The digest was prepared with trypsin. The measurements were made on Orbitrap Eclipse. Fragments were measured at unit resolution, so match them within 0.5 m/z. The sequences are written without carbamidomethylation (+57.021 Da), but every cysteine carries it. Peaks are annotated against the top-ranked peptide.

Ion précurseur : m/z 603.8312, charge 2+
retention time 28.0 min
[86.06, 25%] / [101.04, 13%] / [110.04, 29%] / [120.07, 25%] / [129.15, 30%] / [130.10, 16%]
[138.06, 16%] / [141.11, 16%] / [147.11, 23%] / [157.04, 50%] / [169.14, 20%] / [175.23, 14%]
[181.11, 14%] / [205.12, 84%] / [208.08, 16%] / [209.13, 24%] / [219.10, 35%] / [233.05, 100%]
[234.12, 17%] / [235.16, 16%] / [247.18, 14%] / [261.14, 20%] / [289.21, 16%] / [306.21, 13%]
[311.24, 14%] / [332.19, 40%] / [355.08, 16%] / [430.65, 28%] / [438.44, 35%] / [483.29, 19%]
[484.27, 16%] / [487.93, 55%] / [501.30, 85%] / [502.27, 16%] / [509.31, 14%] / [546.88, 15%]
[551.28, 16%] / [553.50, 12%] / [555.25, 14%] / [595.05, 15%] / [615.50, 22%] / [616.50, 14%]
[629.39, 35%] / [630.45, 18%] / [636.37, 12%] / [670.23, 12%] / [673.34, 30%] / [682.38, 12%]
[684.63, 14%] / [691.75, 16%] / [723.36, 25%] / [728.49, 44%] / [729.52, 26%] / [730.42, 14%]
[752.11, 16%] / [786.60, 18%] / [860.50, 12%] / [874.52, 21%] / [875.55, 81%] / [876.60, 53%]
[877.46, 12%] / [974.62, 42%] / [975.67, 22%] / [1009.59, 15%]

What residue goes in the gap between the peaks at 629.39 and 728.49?
A residue mass of 99.07, that of valine (V), matches the observed gap of 99.10.

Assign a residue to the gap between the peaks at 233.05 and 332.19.
Observed difference: 99.14. Matching residue: valine (V). Residue mass: 99.07.

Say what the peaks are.
147.11 y_1, 289.21 y_3, 501.30 y_5, 629.39 y_6, 728.49 y_7, 875.55 y_8, 438.44 y_8 2+, 974.62 y_9, 487.93 y_9 2+, 553.50 y_10 2+, 233.05 b_2, 332.19 b_3, 129.15 y_1-H2O, 483.29 y_5-H2O, 205.12 a_2, 595.05 p-H2O 2+, 120.07 imm(F), 502.27 y_5 isotope, 630.45 y_6 isotope, 729.52 y_7 isotope, 876.60 y_8 isotope, 975.67 y_9 isotope

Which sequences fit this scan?
TMVFVKPDAAK, probability 0.99

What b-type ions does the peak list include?
b2 and b3.

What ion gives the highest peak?
m/z 233.05, ion b_2, the first 2 residues (TM), charge 1+.

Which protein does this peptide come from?
Myosin-B/C (O00936), residues 763 to 773.

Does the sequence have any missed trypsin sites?
There are none.